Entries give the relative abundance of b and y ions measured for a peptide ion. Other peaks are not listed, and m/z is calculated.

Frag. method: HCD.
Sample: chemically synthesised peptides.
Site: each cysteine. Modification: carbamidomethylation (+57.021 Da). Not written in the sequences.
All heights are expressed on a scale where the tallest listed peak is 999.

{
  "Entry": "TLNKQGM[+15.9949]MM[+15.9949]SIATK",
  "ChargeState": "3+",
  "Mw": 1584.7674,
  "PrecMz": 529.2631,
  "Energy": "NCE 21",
  "mz_array": [215.139,399.198,519.314,629.304,666.349,686.325,742.867,797.390],
  "intensity_array": [182,15,30,61,15,999,61,30],
  "ion": ["b2+","y7++","y5+","y11++","y6+","y12++","y13++","y7+"]
}

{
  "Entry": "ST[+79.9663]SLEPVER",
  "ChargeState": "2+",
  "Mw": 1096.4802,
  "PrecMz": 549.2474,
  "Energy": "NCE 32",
  "mz_array": [175.119,250.645,269.053,304.162,403.230,500.283,629.325,742.409,829.441],
  "intensity_array": [50,30,30,20,10,999,340,180,140],
  "ion": ["y1+","y4++","b2+","y2+","y3+","y4+","y5+","y6+","y7+"]
}

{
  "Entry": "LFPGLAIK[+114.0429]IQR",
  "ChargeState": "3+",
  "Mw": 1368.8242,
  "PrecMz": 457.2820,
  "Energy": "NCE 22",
  "mz_array": [175.119,261.160,303.178,329.703,416.262,506.817,555.343,628.877,658.399,771.484,842.521],
  "intensity_array": [10,120,20,10,30,10,999,40,30,20,20],
  "ion": ["y1+","b2+","y2+","y4++","y3+","y8++","y9++","y10++","y4+","y5+","y6+"]
}

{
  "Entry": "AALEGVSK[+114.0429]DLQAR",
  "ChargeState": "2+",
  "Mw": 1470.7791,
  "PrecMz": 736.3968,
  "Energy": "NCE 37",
  "mz_array": [143.081,175.119,246.156,256.166,374.215,385.208,442.230,466.251,487.299,515.786,544.296,602.326,844.464,931.496,1030.564,1087.585,1216.628,1329.712],
  "intensity_array": [160,230,120,180,130,30,20,70,390,20,20,340,260,999,250,929,450,70],
  "ion": ["b2+","y1+","y2+","b3+","y3+","b4+","b5+","y7++","y4+","y8++","y9++","y5+","y6+","y7+","y8+","y9+","y10+","y11+"]
}